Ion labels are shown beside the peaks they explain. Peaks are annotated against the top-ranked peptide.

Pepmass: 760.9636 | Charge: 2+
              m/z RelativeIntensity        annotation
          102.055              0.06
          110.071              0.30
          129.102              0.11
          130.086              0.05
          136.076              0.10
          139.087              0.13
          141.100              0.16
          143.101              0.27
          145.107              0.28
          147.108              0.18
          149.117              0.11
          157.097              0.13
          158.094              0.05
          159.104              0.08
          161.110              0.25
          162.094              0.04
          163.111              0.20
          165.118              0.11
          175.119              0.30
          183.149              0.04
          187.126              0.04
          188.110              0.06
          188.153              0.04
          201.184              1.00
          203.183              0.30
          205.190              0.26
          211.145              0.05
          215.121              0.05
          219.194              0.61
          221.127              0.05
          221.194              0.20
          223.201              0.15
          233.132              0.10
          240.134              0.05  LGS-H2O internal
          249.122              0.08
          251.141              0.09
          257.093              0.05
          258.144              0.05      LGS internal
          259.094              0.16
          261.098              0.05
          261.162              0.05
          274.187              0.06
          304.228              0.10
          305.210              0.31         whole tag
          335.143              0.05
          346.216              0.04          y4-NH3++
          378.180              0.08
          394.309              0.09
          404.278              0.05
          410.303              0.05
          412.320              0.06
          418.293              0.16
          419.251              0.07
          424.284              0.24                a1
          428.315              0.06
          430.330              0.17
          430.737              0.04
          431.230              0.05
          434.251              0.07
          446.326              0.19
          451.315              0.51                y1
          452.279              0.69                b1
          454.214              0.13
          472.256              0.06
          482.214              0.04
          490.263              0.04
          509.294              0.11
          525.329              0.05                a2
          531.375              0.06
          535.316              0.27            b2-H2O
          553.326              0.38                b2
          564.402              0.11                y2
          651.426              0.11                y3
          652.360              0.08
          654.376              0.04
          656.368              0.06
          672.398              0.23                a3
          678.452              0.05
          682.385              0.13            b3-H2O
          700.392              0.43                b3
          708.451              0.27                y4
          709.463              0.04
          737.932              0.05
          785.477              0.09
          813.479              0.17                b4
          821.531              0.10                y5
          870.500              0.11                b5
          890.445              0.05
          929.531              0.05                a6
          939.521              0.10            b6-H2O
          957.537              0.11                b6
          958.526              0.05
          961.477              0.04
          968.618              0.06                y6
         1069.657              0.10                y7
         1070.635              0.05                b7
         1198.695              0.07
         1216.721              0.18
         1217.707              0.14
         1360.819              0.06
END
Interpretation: [iTRAQ8plex]-FTFLGSLK[iTRAQ8plex]
Reliability: 0.99
Error: -6.4 ppm | Explained intensity: 34% | Backbone bonds with an ion: 7 of 7 | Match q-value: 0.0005 | Species: Phaeodactylum tricornutum | Precursor neutral mass: 1519.913 Da | Stretches of unproven order: none

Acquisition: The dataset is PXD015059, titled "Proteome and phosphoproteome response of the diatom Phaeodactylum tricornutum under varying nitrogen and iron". Source species: Phaeodactylum tricornutum. The sample: material: cells. Digested with trypsin. The measurements were made on LTQ Orbitrap Velos.